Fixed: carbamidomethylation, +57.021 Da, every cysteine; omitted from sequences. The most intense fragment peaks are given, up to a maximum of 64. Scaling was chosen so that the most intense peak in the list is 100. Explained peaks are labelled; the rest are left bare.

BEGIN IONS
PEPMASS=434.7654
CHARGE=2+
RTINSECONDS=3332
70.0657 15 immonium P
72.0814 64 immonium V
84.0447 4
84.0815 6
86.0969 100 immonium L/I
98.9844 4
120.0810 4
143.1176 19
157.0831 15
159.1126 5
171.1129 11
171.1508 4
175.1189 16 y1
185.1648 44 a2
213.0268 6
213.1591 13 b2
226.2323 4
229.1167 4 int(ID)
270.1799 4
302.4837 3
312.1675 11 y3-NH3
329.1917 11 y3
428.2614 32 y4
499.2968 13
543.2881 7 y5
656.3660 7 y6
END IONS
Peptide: LVIDVPGR [99%]
Modifications: none
Calculated mass: 867.5178 Da
Matched intensity: 76%
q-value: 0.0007
Measured neutral mass: 867.516 Da

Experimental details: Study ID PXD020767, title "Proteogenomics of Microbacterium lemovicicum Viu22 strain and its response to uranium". The sample is from Microbacterium sp. LEw-1055. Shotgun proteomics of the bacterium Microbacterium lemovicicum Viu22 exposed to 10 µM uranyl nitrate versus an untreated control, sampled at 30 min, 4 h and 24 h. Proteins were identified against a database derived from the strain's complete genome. The peptides result from digestion with trypsin. Analysis was carried out on Q Exactive HF.